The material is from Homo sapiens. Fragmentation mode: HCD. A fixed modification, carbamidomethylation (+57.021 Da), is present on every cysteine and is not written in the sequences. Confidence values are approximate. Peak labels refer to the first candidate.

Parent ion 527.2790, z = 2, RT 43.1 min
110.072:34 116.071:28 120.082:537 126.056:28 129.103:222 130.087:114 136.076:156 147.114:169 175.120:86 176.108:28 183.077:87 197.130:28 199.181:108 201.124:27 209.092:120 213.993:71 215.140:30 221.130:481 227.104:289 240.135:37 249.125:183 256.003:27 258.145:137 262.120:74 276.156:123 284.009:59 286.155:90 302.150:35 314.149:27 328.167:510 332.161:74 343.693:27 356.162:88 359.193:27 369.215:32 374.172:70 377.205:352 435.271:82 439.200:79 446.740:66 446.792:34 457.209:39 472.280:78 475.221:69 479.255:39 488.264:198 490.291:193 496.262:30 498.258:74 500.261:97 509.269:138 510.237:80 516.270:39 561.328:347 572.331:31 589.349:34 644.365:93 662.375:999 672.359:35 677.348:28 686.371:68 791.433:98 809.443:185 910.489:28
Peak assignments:
147.114	y1+
276.156	y2+
377.205	y3+
490.291	y4+
561.328	y5+
662.375	y6+
809.443	y7+
910.489	y8+
677.348	b6+
129.103	y1-H2O+
130.087	y1-NH3+
258.145	y2-H2O+
359.193	y3-H2O+
472.280	y4-H2O+
644.365	y6-H2O+
791.433	y7-H2O+
446.740	y8-H2O++
227.104	b2-H2O+
374.172	b3-H2O+
475.221	b4-H2O+
116.071	a1+
197.130	LT-H2O internal
215.140	LT internal
221.130	TF-CO internal
249.125	TF internal
120.082	immonium F
Best hit: [+42.0106]-TTFTALTEK [almost certain, 99%]
Mods: acetylation on the N-terminus
Formula: C47H76N10O17
Error: +4.2 ppm
Share of listed intensity explained: 63%
Organism: Homo sapiens
Measured neutral mass: 1052.543 Da
Order taken from the database: none